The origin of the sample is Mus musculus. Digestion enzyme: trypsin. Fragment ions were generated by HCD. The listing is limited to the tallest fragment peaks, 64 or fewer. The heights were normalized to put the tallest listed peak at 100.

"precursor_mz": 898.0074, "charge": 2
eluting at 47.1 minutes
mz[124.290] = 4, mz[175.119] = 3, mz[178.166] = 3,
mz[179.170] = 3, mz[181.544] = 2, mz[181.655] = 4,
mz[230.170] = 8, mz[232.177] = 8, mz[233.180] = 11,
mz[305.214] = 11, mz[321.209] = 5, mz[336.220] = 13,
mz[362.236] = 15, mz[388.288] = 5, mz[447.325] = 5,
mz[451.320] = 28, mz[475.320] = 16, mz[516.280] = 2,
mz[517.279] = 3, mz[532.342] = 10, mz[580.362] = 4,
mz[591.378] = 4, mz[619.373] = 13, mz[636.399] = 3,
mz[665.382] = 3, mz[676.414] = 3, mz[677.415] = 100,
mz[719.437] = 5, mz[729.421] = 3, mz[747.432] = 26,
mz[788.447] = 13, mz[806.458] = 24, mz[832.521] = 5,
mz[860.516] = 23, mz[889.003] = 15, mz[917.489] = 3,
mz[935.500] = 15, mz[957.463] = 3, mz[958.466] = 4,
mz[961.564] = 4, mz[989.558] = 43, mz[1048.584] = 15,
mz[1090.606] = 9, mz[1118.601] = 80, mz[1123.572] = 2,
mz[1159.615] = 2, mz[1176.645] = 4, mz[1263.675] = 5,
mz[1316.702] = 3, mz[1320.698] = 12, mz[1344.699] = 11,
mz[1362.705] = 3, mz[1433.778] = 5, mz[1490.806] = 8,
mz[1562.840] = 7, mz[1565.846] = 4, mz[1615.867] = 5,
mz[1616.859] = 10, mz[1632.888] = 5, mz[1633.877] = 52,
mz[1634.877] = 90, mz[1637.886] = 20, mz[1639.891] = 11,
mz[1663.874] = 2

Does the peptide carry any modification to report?
Yes, it is modified: a TMTpro tag on the N-terminus and a TMTpro tag on K11.

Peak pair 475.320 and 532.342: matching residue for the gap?
The match is glycine (G): gap 57.022, residue mass 57.021.

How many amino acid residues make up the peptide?
11 residues in total.

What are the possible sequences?
[+304.2071]-GLGSQLEEPEK[+304.2071] [0.99]

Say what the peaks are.
y1 451.320
y2 580.362
y3 677.415
y4 806.458
y5 935.500
y6 1048.584
y7 1176.645
y8 1263.675
y9 1320.698
y10 1433.778
b1 362.236
b2 475.320
b3 532.342
b4 619.373
b5 747.432
b6 860.516
b7 989.558
b8 1118.601
b10 1344.699
y4-18 788.447
y5-18 917.489
y6-17^2 516.280
y7-17 1159.615
b5-18 729.421
a2 447.325
a4 591.378
a5 719.437
a6 832.521
a7 961.564
a8 1090.606
a10 1316.702
p-18^2 889.003
cleaved tag 305.214

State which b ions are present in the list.
b1, b2, b3, b4, b5, b6, b7, b8 and b10.